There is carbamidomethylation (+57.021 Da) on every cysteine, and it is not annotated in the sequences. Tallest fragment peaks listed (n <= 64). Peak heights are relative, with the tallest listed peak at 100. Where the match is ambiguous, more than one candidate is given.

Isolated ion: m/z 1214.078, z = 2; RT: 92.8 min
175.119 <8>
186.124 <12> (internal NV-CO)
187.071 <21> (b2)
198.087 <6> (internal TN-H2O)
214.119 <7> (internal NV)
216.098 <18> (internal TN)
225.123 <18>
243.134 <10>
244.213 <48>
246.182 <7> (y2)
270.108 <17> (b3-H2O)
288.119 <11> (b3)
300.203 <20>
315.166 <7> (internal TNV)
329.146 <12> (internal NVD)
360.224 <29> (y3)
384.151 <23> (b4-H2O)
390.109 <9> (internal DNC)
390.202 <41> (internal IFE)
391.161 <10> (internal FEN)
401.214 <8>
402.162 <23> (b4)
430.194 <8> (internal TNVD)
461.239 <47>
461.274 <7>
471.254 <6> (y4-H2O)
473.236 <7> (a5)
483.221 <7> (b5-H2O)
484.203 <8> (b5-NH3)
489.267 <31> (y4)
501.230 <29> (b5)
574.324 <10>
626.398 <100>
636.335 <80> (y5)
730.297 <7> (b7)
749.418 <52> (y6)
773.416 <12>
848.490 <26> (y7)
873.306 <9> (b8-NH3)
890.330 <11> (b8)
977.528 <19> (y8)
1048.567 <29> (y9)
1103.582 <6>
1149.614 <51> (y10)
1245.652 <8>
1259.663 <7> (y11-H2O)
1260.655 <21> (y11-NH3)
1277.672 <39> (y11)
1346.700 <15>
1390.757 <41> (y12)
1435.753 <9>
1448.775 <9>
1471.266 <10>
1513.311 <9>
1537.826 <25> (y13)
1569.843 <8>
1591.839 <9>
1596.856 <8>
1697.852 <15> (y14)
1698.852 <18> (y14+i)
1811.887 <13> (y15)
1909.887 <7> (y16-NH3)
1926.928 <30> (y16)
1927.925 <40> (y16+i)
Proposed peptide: DATNVDNCFLQTAEVIFENVK [0.99]
PTMs: only the fixed ones
Calculated monoisotopic mass: 2426.1424 Da
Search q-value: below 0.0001
Precursor neutral mass: 2426.141 Da

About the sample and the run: Material from Entamoeba histolytica HM-1:IMSS was analysed. Recorded for this sample: strain: HM-1:IMSS; material: trophozoites; genotype: empty vector (pEhEx-HA mock); treatment: DSP crosslinking; medium: BIS medium; extract: anti-HA co-immunoprecipitation eluate. Digest: trypsin. The mass spectrometer used for acquisition was Orbitrap Fusion Lumos.